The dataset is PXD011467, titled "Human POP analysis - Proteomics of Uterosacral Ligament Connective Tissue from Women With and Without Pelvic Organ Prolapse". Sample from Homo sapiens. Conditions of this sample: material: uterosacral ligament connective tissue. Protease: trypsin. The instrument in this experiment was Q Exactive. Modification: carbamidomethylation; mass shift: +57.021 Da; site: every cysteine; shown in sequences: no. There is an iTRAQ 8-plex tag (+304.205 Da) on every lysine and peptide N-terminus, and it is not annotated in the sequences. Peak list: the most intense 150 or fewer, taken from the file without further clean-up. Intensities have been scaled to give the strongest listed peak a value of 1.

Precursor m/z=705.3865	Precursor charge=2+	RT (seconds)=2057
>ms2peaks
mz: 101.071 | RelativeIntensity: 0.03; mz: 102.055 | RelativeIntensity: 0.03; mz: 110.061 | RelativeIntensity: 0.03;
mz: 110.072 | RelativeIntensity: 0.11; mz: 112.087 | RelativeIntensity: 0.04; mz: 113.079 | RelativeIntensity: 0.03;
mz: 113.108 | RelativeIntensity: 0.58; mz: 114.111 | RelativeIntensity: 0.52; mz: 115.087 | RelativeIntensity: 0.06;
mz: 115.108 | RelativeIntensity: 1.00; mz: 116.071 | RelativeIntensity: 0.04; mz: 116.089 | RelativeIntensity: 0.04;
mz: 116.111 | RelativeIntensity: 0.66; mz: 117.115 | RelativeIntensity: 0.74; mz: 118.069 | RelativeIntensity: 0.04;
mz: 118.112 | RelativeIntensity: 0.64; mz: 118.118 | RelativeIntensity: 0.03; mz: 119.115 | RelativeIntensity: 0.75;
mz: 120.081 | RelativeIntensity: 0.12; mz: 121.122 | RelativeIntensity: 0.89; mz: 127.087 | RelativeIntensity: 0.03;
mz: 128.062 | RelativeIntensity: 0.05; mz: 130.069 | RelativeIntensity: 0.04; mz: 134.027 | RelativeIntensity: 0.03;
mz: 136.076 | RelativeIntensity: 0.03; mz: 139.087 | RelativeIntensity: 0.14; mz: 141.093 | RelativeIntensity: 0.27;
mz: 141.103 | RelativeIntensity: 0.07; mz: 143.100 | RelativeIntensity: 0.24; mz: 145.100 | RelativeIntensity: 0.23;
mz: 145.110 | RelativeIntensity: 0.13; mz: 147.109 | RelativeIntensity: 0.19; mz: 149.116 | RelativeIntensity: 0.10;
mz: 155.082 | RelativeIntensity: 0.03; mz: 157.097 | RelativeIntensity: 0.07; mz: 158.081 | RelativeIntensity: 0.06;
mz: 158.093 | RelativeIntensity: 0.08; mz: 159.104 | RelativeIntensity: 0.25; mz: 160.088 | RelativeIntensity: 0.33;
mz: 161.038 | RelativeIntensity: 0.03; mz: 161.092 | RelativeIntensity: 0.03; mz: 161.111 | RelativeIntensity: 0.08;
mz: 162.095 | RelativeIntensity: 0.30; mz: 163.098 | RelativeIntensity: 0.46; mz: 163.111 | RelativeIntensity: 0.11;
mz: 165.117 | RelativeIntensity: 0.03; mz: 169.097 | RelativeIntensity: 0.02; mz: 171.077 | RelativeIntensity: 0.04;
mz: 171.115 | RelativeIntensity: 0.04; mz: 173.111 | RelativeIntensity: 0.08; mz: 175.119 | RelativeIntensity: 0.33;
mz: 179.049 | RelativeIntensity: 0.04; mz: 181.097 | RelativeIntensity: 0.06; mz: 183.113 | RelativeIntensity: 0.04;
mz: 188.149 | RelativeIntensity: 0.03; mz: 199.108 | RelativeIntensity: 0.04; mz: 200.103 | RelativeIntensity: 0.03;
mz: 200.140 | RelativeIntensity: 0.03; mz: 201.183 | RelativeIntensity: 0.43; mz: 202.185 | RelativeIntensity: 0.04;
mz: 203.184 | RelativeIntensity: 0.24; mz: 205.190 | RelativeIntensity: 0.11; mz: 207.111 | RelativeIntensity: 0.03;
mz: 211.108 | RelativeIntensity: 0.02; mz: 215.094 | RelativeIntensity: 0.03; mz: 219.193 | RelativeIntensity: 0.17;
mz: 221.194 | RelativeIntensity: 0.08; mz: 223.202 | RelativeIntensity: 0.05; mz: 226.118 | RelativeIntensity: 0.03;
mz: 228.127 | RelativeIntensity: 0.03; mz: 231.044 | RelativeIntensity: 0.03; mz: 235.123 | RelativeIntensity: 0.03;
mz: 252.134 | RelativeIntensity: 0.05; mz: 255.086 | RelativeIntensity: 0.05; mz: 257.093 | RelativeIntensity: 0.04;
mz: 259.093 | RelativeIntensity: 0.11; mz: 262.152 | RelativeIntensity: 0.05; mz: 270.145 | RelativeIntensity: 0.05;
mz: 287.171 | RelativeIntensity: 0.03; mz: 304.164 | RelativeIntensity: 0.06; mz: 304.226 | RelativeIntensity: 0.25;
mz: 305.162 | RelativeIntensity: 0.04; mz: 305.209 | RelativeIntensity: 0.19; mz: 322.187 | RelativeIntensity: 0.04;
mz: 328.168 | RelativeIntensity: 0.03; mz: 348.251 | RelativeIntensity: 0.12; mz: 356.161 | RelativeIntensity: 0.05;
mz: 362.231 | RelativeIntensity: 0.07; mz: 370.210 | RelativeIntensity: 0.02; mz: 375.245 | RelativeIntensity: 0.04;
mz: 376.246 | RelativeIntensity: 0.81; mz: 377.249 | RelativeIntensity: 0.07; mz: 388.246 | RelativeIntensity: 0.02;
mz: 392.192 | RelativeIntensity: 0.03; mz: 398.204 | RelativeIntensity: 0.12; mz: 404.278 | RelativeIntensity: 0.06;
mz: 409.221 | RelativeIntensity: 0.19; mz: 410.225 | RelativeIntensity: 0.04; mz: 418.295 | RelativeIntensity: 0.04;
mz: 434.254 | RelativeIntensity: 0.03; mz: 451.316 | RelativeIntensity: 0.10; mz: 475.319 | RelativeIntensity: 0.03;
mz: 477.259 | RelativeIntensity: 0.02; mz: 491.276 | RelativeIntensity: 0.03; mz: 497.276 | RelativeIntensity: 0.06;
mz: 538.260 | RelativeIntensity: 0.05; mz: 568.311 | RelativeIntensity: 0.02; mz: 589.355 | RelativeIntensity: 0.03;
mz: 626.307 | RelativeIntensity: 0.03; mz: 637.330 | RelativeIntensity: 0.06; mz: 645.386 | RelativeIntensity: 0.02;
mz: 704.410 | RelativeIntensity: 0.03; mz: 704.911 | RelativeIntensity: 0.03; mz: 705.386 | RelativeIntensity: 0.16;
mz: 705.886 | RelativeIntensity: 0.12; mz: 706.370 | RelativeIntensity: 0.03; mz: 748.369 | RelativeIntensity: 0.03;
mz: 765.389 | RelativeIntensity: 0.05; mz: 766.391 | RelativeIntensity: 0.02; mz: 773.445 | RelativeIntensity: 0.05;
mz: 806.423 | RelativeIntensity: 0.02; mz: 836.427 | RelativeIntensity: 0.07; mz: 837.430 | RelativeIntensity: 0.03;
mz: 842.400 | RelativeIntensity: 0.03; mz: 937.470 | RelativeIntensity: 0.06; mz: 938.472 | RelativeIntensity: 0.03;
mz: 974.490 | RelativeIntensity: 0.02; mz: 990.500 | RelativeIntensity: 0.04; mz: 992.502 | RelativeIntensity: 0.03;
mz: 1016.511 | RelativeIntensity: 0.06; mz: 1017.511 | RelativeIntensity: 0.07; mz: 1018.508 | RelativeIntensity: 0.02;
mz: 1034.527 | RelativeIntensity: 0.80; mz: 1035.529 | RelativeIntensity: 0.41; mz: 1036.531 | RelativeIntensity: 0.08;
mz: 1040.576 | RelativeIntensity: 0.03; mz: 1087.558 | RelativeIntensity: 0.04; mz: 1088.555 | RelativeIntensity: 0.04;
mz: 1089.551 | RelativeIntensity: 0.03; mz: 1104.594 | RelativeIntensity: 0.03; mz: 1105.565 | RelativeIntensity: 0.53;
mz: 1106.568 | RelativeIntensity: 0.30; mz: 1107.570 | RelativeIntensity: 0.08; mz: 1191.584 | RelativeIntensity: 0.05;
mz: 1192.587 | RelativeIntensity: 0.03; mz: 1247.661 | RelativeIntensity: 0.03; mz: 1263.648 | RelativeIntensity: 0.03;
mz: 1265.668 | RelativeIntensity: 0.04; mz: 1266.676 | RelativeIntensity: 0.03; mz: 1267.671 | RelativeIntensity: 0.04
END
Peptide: APTAQVESFR, probability 0.99
Elemental formula: C55[13C]7H100N17[15N]O19; Theoretical neutral mass: 1408.7617 Da; Precursor mass error: -2.3 ppm; Matched intensity: 54%; Bonds covered: 9 of 9; Organism: Homo sapiens; Residues whose order the peaks leave open: none
Matched peaks:
  175.119 y1
  322.187 y2
  409.221 y3
  538.260 y4
  637.330 y5
  765.389 y6
  836.427 y7
  937.470 y8
  1034.527 y9
  376.246 b1
  645.386 b4
  773.445 b5
  158.093 y1-NH3
  305.162 y2-NH3
  392.192 y3-NH3
  748.369 y6-NH3
  1016.511 y9-H2O
  348.251 a1
  705.386 p 2+
  252.134 PTA-H2O internal
  270.145 PTA internal
  398.204 PTAQ internal
  101.071 imm(Q)
  102.055 imm(E)
  112.087 imm(R-NH3)
  113.108 reporter
  114.111 reporter
  115.108 reporter
  116.111 reporter
  117.115 reporter
  118.112 reporter
  118.118 reporter
  119.115 reporter
  121.122 reporter
  377.249 b1 isotope
  410.225 y3 isotope
  705.886 p 2+ isotope
  766.391 y6 isotope
  837.430 y7 isotope
  938.472 y8 isotope
  1017.511 y9-H2O isotope
  1018.508 y9-H2O 2nd isotope
  1035.529 y9 isotope
  1036.531 y9 2nd isotope